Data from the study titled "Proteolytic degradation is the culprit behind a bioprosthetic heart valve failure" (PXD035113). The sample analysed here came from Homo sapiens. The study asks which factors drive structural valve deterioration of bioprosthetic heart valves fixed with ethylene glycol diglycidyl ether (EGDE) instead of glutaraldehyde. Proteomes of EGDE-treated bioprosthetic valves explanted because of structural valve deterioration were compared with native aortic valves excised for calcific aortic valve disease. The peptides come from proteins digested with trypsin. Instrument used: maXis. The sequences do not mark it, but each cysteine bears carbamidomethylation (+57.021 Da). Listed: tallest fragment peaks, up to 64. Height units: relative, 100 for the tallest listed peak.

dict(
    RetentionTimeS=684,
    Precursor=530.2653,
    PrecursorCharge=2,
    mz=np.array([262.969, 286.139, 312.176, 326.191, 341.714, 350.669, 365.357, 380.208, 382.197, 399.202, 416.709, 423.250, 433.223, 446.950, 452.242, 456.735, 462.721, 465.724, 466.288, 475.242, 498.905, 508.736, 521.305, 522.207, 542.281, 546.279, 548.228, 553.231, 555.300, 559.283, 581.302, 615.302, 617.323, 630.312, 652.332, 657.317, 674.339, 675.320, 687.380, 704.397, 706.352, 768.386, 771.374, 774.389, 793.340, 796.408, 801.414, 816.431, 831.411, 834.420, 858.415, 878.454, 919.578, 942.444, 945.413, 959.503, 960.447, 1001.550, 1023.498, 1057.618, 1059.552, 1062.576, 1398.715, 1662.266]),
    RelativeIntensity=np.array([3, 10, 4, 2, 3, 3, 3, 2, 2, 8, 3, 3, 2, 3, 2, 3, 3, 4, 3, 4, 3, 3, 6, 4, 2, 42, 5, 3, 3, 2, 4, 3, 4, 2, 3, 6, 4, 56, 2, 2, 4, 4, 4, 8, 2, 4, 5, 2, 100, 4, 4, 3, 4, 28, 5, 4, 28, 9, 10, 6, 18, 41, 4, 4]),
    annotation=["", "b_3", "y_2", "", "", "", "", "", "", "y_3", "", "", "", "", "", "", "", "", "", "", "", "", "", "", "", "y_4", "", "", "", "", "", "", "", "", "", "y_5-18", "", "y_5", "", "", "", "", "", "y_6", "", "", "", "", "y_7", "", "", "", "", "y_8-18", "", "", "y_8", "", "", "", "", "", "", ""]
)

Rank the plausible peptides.
VQ[+0.9840]GVEFSHR
Certainty: 99%

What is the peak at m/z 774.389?
What appears at m/z 774.389 is y_6, namely the last 6 residues (VEFSHR), charge 1+.